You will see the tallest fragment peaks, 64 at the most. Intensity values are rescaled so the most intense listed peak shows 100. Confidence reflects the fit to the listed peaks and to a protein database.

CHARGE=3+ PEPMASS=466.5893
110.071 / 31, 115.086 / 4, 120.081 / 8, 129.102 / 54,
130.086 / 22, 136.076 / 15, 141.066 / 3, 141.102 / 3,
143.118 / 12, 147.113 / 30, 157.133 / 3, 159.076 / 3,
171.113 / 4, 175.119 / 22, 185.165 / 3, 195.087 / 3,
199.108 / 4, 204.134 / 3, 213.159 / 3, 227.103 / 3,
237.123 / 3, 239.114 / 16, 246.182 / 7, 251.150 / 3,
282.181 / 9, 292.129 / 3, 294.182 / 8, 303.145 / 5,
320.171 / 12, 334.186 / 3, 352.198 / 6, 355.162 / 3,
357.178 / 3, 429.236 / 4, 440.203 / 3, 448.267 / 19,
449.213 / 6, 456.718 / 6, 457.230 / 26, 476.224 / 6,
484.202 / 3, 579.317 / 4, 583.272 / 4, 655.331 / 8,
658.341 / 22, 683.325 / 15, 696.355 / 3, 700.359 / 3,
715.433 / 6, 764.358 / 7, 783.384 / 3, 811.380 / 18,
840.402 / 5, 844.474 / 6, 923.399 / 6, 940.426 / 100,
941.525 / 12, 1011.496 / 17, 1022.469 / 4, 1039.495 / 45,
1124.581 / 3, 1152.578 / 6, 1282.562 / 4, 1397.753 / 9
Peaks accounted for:
940.426 b7
129.102 y1-18
1039.495 b8
110.071 imm. H
147.113 y1
457.230 b3
130.086 y1-17
811.380 b6
1011.496 a8
683.325 b5
136.076 imm. Y
320.171 b2
941.525 y8
1397.753 precursor
655.331 a5
246.182 y2
715.433 y6
844.474 y7
923.399 b7-17
1152.578 b9
303.145 b2-17
1022.469 b8-17
199.108 int(PE-28)
429.236 a3
583.272 int(PEQEV)
227.103 int(PE)
355.162 int(PEQ)
783.384 a6
357.178 int(QEV)
185.165 int(VL-28)
696.355 int(PEQEVL)
484.202 int(PEQE)
1124.581 a9
440.203 b3-17
213.159 int(VL)
Suggested sequence: YRHPEQEVLVK, 99%
Molecular formula: C63H100N18O18

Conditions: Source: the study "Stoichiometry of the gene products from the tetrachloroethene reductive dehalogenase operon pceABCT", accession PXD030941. The digesting enzyme was trypsin. Measurements were performed with Orbitrap Exploris 480 as the instrument.